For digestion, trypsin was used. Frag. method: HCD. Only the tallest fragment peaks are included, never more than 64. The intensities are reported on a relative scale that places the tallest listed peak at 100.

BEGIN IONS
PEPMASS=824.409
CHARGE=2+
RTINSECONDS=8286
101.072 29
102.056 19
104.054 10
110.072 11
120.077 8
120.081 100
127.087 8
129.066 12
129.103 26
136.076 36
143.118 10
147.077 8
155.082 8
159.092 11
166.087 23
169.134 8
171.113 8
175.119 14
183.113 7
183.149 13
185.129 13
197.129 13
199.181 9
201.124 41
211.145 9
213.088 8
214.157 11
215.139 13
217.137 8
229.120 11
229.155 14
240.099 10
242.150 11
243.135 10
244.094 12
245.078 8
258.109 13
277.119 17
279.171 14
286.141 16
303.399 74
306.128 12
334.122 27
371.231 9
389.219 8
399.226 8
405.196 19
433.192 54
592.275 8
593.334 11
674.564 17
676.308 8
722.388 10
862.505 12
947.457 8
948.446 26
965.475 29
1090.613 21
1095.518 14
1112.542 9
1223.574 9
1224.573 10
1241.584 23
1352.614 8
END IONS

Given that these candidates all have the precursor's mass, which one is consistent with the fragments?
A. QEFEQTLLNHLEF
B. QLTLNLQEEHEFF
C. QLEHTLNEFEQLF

Answer: C, QLEHTLNEFEQLF. Matched b and y ion counts: 2 for A, 2 for B and 7 for C.

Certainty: very strong, 99%
Labelled peaks:
101.072	a1
102.056	Imm-E
110.072	Imm-H
120.081	Imm-F
166.087	y1
214.157	a2
242.150	b2
279.171	y2
389.219	y3-H2O
592.275	b5-NH3
722.388	b6
947.457	b8-H2O
948.446	b8-NH3
965.475	b8
1095.518	b9-NH3
1112.542	b9
1223.574	b10-H2O
1224.573	b10-H2O M+1
1241.584	b10
1352.614	b11-NH3